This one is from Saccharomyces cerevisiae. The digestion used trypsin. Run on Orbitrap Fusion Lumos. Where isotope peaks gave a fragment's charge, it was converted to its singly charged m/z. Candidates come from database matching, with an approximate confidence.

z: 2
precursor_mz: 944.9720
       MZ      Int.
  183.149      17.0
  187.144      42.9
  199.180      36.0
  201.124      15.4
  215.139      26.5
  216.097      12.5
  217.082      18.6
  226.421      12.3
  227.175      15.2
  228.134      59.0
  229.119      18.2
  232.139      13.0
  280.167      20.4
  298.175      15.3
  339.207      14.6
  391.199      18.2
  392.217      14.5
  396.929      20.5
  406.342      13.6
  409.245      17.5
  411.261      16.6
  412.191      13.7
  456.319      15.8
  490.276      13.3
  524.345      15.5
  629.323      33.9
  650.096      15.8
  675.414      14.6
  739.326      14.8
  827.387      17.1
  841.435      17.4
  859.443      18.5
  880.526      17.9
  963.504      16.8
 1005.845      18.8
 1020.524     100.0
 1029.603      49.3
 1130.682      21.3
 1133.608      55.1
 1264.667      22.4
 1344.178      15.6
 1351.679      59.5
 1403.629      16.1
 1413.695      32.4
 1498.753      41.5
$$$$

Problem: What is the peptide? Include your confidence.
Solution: LNYFSMLGTELDLASSK - 0.99

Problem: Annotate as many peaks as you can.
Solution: 228.134 [b2] | 391.199 [b3] | 392.217 [y4] | 963.504 [y9] | 1020.524 [y10] | 1133.608 [y11] | 1351.679 [y13] | 1498.753 [y14]

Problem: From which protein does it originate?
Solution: MAP-homologous protein 1 (MHP1, P43638), residues 987 to 1003.

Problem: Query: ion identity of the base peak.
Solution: The m/z 1020.524 peak is y10, meaning the last 10 residues (GTELDLASSK), charge 1+.

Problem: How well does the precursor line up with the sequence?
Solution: Error in ppm: +0.3 (calculated m/z 944.9717).

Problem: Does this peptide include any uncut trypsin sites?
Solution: Zero.